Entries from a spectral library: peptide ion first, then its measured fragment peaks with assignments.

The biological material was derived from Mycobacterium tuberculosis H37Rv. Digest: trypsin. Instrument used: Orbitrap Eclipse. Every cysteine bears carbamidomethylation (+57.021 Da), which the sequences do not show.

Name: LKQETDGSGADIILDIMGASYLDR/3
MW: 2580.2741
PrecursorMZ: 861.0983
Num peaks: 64
110.071 69
120.081 178
129.102 155
136.076 138 immonium Y
143.118 63
159.092 71
169.134 63
175.119 369 y1
181.664 162
183.113 58
185.092 61
199.181 103 internal II-CO
201.124 186
211.145 70
226.118 68
227.174 72 internal II
245.129 88
254.150 58
283.140 71
288.203 71
330.192 764
342.203 187 internal DII
345.102 61
358.216 61
403.233 76 y3
457.254 147
499.285 71 b4
517.281 76
551.757 180 b11++
566.291 100 y4
585.794 57
594.304 146
608.799 82
653.328 273 y5
665.335 69
715.370 66 b6
724.365 184 y6
761.415 57
763.403 57
781.386 999 y7
813.359 72
843.448 61
859.414 64 b8
869.423 80
871.943 82
899.469 80
912.426 848 y8
926.450 97
987.472 90 b10
1025.509 322 y9
1039.522 101
1040.535 120
1069.550 68
1084.474 57
1102.505 516 b11
1138.598 82
1140.540 454 y10
1197.560 60 b12-H2O
1215.586 373 b12
1233.647 129
1253.624 289 y11
1328.687 105 b13
1329.654 58
1332.692 71
ID confidence: 99%

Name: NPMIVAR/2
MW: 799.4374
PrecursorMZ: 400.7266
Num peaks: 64
116.071 27
129.066 135
141.066 58
142.098 25
153.102 33
155.082 26
158.092 75 y1-NH3
159.076 27
169.134 53
171.149 113
173.129 40
175.119 426 y1
187.072 43
187.108 33
195.077 27 b2-NH3
196.145 590
197.129 470
199.144 29
201.106 49
214.155 200
217.137 33
224.140 85
225.124 30
229.101 25
229.130 35 y2-NH3
239.085 35
246.157 81 y2
257.161 110
261.656 126
274.188 149
286.141 76
295.177 28 y5++
300.169 28
301.680 68
309.091 78
326.117 27 b3-NH3
330.192 57
335.191 25 y6-NH3++
343.705 30 y6++
345.225 172 y3
348.697 31
352.170 31
356.229 30
362.695 28
365.183 26
373.257 561
383.701 132
391.731 211
410.204 96
411.196 33
458.310 290 y4
471.258 26
488.284 378
505.299 45
509.273 52
541.311 38
542.302 43
559.321 999
569.306 25
589.349 170 y5
599.335 37
601.345 27
602.351 73
672.404 86
ID confidence: 99%

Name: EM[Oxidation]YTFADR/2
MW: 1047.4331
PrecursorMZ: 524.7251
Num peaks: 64
120.081 224 immonium F
129.102 231
132.066 90
136.076 390 immonium Y
157.133 93
159.077 76
167.082 213
175.119 540 y1
178.050 78
181.669 73
185.091 87
187.072 90
195.077 331
196.060 113
200.140 81
201.124 79
213.087 143 b2-CH4SO
237.124 82
242.078 74
259.075 435 b2-H2O
265.119 75
272.173 87
277.085 103 b2
289.163 161
290.147 194 y2
292.175 79
314.101 109
330.148 74
330.192 381
348.202 109
352.175 186
361.184 330 y3
386.211 95
388.231 326
389.220 110
398.122 118
409.256 226
426.117 99
459.188 73
488.275 77
495.137 134
501.317 226
502.275 438
505.175 92
506.279 73
507.290 314
508.253 680 y4
512.165 73
513.150 99
542.306 108
586.329 87
588.349 525
589.339 245
609.302 653 y5
613.345 77
684.381 74
699.379 87
717.390 137
754.356 124 y6-H2O
772.367 999 y6
785.410 73
820.398 162
864.430 77
974.461 75
ID confidence: 99%